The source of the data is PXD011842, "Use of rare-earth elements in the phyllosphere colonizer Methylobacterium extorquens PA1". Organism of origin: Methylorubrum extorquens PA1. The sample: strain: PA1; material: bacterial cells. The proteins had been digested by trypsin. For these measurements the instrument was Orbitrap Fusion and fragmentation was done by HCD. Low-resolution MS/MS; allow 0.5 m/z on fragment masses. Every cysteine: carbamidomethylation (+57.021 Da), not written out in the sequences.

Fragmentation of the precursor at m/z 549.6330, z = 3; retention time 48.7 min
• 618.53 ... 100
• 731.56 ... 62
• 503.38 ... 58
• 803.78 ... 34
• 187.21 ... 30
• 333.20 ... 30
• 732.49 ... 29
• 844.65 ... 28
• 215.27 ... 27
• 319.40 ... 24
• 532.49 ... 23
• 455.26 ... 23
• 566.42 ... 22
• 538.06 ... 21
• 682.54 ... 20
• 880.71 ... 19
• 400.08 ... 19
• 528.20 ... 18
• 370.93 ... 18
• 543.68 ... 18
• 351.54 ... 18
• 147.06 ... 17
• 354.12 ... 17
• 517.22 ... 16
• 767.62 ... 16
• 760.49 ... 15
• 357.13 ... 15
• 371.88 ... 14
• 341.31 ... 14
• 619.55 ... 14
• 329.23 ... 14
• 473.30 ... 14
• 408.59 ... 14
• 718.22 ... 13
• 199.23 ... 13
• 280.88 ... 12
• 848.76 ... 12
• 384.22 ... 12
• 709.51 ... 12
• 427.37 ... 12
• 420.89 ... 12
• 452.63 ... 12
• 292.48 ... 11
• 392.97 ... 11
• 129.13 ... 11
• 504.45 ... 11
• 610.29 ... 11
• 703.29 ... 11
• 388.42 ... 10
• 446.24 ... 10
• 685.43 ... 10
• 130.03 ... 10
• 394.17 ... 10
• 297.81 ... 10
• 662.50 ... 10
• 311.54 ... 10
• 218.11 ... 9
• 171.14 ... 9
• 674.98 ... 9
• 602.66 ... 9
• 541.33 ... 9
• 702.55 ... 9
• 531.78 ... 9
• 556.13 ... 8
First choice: IEKETTTIIDGLGEK
Conf.: very strong
Mods: none; Elemental formula: C71H123N17O27; Precursor mass error: -0.2 ppm; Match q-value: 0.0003; Observed mass: 1645.877 Da; Residues the ladder does not order: K3-T6, G13-E14
Fragment ions:
• 618.53 ... 100 = y6
• 731.56 ... 62 = y7
• 503.38 ... 58 = y5
• 803.78 ... 34 = b7
• 187.21 ... 30 = none
• 333.20 ... 30 = y3
• 732.49 ... 29 = y7 13C
• 844.65 ... 28 = y8
• 215.27 ... 27 = a2
• 319.40 ... 24 = none
• 532.49 ... 23 = none
• 455.26 ... 23 = none
• 566.42 ... 22 = none
• 538.06 ... 21 = none
• 682.54 ... 20 = none
• 880.71 ... 19 = none
• 400.08 ... 19 = none
• 528.20 ... 18 = none
• 370.93 ... 18 = none
• 543.68 ... 18 = none
• 351.54 ... 18 = none
• 147.06 ... 17 = y1
• 354.12 ... 17 = none
• 517.22 ... 16 = none
• 767.62 ... 16 = y14++
• 760.49 ... 15 = none
• 357.13 ... 15 = none
• 371.88 ... 14 = none
• 341.31 ... 14 = none
• 619.55 ... 14 = y6 13C
• 329.23 ... 14 = none
• 473.30 ... 14 = y9++
• 408.59 ... 14 = none
• 718.22 ... 13 = none
• 199.23 ... 13 = none
• 280.88 ... 12 = none
• 848.76 ... 12 = none
• 384.22 ... 12 = none
• 709.51 ... 12 = none
• 427.37 ... 12 = none
• 420.89 ... 12 = none
• 452.63 ... 12 = none
• 292.48 ... 11 = none
• 392.97 ... 11 = none
• 129.13 ... 11 = none
• 504.45 ... 11 = y5 13C
• 610.29 ... 11 = none
• 703.29 ... 11 = y13++
• 388.42 ... 10 = none
• 446.24 ... 10 = y4
• 685.43 ... 10 = b6-NH3
• 130.03 ... 10 = none
• 394.17 ... 10 = none
• 297.81 ... 10 = none
• 662.50 ... 10 = none
• 311.54 ... 10 = none
• 218.11 ... 9 = none
• 171.14 ... 9 = none
• 674.98 ... 9 = none
• 602.66 ... 9 = none
• 541.33 ... 9 = none
• 702.55 ... 9 = b6
• 531.78 ... 9 = none
• 556.13 ... 8 = none